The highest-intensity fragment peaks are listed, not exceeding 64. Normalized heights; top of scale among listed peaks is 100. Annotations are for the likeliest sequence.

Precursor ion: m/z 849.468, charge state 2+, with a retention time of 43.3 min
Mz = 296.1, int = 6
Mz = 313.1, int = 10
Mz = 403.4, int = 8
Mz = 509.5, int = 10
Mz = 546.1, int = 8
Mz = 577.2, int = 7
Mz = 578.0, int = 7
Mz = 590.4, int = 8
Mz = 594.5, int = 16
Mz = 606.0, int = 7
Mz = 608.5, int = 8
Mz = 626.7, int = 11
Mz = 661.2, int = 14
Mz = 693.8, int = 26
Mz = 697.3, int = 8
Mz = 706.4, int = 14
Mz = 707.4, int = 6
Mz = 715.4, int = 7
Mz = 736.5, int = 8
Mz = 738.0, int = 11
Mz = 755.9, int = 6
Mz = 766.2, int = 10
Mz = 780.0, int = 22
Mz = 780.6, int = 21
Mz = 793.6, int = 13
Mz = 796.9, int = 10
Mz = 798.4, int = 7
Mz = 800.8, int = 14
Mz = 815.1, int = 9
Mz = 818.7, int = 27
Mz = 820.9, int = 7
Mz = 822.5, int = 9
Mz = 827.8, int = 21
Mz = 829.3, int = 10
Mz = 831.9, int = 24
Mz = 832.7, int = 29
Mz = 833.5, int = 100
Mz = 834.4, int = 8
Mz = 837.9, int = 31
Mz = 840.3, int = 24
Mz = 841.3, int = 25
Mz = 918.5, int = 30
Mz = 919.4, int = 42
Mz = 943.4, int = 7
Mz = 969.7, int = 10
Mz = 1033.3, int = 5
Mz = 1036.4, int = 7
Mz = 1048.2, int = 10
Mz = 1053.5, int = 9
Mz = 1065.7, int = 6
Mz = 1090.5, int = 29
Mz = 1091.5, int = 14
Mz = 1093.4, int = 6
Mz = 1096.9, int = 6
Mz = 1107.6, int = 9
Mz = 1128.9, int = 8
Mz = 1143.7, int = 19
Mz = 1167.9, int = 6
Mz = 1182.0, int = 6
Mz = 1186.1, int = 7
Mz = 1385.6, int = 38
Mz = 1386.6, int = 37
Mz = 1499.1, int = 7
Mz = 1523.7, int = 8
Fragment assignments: 577.2 (y5), 706.4 (y6 +E), 918.5 (y8 +PD), 1033.3 (y9 +D), 1090.5 (y10 +G), 546.1 (y10++), 1385.6 (y13 +PVV), 313.1 (b3 +KAI), 509.5 (b5 +PV), 608.5 (b6 +V), 780.6 (b8 +GD), 1523.7 (b15), 296.1 (b3-NH3), 590.4 (b6-H2O), 840.3 (precursor-H2O++), 707.4 (y6 isotope), 1091.5 (y10 isotope), 1386.6 (y13 isotope)
Sequence: KAIPVVGDPDETTISR
How sure: 0.99
PTMs: none | Share of listed intensity explained: 30% | Cleavages seen: 8 of 15 | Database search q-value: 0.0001 | Order not fixed by the main ion series: K1-I3, P4-V5, P9-D10, T12-S15

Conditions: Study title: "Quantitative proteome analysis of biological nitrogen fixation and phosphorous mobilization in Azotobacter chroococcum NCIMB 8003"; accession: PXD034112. Experimental condition: organism: Azotobacter chroococcum; strain: NCIMB 8003; material: cells. Protease used: trypsin. Tandem mass spectra were obtained on Orbitrap Fusion by means of CID fragmentation. Fragment m/z values are accurate only to about 0.5.